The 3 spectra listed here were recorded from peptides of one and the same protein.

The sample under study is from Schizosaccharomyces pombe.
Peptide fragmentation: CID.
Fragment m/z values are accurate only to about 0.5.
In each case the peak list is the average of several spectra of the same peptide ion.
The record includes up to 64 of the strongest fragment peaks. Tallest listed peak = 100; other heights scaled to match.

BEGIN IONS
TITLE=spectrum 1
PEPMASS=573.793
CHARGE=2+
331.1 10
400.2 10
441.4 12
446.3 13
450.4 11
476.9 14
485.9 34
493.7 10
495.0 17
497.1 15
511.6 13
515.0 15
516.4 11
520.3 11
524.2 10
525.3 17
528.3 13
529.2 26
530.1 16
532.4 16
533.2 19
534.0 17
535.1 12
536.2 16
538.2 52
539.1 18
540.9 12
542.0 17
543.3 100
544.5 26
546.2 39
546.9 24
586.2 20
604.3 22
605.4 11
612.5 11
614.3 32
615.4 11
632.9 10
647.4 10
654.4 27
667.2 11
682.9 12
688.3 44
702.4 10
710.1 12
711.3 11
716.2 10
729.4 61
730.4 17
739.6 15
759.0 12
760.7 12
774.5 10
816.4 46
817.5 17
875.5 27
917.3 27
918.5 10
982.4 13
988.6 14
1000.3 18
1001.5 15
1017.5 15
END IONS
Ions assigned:
446.3  y3 +WIK
543.3  y4 +P
614.3  y5 +A
729.4  y6 +D
816.4  y7 +S
917.3  y8 +T
988.6  y9 +A
538.2  y10++ +S
331.1  b4
533.2  b6 +SD
604.3  b7 +A
525.3  y4-H2O
485.9  y9-H2O++
400.2  b5-H2O
586.2  b7-H2O
982.4  b10-H2O
605.4  b7 13C
615.4  y5 13C
730.4  y6 13C
817.5  y7 13C
Peptide candidates:
1. ASATSDAPWIK: 99%

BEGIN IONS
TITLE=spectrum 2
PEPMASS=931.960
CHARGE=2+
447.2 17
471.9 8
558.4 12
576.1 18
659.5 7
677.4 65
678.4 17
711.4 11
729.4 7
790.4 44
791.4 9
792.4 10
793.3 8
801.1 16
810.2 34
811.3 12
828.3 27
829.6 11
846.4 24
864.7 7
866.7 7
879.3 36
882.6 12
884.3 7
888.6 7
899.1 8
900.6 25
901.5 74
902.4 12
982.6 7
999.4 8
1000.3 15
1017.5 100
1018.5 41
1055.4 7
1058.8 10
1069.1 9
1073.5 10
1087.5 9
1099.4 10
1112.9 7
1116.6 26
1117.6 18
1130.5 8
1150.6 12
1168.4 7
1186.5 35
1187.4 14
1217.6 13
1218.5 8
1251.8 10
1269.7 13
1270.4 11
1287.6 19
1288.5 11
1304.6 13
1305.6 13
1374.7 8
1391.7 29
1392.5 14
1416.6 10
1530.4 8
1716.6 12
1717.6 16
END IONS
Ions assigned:
447.2  y4
576.1  y5 +E
677.4  y6 +T
790.4  y7 +L
1017.5  y9 +VQ
1116.6  y10 +V
1217.6  y11 +T
1304.6  y12 +S
1391.7  y13 +S
810.2  y15++ +EV
846.4  b8
1073.5  b10 +VQ
1186.5  b11 +L
1287.6  b12 +T
1416.6  b13 +E
1374.7  y13-NH3
729.4  b7-H2O
828.3  b8-H2O
1055.4  b10-H2O
1269.7  b12-H2O
678.4  y6 13C
791.4  y7 13C
1018.5  y9 13C
1117.6  y10 13C
1187.4  b11 13C
1218.5  y11 13C
1288.5  b12 13C
1305.6  y12 13C
1392.5  y13 13C
Peptide candidates:
1. GWEVSSTVVQLTENGEK: 99%

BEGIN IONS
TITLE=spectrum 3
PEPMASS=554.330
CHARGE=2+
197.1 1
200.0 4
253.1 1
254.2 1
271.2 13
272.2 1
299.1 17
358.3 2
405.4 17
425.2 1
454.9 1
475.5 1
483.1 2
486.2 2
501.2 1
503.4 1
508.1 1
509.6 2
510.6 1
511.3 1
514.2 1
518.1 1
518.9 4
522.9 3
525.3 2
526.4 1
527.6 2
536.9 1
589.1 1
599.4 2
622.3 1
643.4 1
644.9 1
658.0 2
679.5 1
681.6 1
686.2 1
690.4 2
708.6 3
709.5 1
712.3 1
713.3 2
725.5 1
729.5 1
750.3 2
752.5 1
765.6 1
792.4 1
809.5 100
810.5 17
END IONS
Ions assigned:
599.4  y5
809.5  y7 +PI
405.4  y7++
518.9  y10++ +AGV
200.0  b3 +AAG
299.1  b4 +V
271.2  a4
810.5  y7 13C
Peptide candidates:
1. AAGVPIIQNPK: 99%

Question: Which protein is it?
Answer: Putative glutamine amidotransferase-like protein C13C5.04 (SPAC13C5.04, Q09686).

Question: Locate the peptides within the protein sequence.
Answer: ASATSDAPWIK (78-88), AAGVPIIQNPK (119-129), GWEVSSTVVQLTENGEK (130-146).

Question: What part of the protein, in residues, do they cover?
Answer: The covered part amounts to 39 of 248 residues (16%).